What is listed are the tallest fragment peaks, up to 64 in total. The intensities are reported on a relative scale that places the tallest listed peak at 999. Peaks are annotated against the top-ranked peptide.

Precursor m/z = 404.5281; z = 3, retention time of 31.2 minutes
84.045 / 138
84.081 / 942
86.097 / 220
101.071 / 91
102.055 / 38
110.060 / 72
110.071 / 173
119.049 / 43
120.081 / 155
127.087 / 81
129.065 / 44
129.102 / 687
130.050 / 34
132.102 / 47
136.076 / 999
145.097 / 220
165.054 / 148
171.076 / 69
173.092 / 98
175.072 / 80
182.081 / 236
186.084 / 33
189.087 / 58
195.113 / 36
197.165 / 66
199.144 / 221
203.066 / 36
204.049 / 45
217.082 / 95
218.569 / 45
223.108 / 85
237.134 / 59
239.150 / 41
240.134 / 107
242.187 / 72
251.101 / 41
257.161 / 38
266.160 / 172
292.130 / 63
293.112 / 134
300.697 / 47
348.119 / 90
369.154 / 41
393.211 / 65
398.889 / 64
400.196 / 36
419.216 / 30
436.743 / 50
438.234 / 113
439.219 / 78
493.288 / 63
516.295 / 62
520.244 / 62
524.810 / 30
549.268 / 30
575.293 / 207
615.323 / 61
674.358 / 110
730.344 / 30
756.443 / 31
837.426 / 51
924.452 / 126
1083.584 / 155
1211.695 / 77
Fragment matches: 182.081 -> y(1) +Y | 438.234 -> y(3) +KQ | 575.293 -> y(4) +H | 674.358 -> y(5) +V | 837.426 -> y(6) +Y | 419.216 -> y(6)²⁺ | 924.452 -> y(7) +S | 520.244 -> y(8)²⁺ +D | 173.092 -> b(2) +AT | 292.130 -> y(2)-H2O | 293.112 -> y(2)-NH3 | 145.097 -> a(2) | 400.196 -> internal-YVH | 493.288 -> internal-VHKQ | 84.045 -> immonium Q-NH3 | 84.081 -> immonium K-NH3 | 101.071 -> immonium Q | 110.071 -> immonium H | 136.076 -> immonium Y
Top candidate: ATDSYVHKQY (0.99)
Mods: none | Molecular formula: C54H78N14O18 | Monoisotopic mass: 1210.5619 Da | Intensity explained: 50% | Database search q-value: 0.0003 | Source protein: Pleiotropic regulator 1 (PLRG1, O43660) | Neutral mass: 1210.562 Da | Order not fixed by the main ion series: A1-T2, K8-Q9

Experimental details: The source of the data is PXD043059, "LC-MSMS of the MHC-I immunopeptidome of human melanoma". Biological source: Homo sapiens. The peptides were measured without protease digestion. Instrument used: orbitrap.